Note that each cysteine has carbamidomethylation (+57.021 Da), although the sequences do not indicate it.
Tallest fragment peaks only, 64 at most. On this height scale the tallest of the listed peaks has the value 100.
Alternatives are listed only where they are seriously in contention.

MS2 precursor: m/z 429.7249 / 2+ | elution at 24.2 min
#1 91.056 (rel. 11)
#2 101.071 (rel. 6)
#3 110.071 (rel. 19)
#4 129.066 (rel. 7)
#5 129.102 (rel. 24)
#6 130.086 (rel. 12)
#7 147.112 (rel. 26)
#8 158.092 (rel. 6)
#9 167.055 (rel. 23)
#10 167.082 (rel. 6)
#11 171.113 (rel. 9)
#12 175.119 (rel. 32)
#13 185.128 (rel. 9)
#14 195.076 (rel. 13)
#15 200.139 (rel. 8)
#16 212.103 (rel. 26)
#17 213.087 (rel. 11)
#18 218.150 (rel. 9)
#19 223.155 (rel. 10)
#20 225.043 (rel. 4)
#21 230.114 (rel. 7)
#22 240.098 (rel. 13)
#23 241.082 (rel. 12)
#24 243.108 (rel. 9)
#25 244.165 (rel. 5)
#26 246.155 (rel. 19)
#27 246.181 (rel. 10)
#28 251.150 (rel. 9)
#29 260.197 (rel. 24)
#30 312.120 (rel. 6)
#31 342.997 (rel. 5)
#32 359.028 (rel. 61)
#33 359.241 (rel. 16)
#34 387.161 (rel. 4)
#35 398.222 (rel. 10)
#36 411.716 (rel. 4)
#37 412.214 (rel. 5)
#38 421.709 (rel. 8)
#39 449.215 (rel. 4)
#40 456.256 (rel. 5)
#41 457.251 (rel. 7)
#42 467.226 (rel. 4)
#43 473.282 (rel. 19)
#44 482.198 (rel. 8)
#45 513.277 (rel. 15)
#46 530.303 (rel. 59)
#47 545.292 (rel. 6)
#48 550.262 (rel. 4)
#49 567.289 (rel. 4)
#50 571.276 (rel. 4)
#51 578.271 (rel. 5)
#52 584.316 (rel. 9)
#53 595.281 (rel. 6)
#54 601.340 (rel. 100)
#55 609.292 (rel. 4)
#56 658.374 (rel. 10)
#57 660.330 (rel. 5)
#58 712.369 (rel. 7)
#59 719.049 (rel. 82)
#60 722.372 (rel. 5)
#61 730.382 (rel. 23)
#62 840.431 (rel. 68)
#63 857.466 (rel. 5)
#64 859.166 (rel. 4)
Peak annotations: 601.340 (y6), 530.303 (y5), 175.119 (y1), 730.382 (y7), 473.282 (y4), 246.155 (y2), 359.241 (y3), 513.277 (y5-NH3), 240.098 (b2-H2O), 241.082 (b2-NH3), 243.108 (internal AGN), 584.316 (y6-NH3), 482.198 (b5-H2O), 230.114 (a2), 712.369 (y7-H2O), 312.120 (b3-NH3), 101.071 (a1), 595.281 (b6-H2O), 158.092 (y1-NH3), 456.256 (y4-NH3)
Match: QEAGNIAR
Match probability: 99%
Lower-ranked matches: none
Modified residues: none | Mass error: -0.3 ppm | Share of listed intensity explained: 39% | Protein: Succinate--CoA ligase [ADP-forming] subunit beta, mitochondrial (g.22201, A0A1B6FSU6) | Precursor neutral mass: 857.435 Da

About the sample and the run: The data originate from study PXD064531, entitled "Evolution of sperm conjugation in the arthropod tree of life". Recorded for this sample: organism: Cuerna striata; material: spermatostyles (pooled from several males); extract: SDS-PAGE gel slice, in-gel tryptic digest; fraction: gel slice 2. Digestion of the proteins employed trypsin. Measured on Orbitrap Fusion Lumos.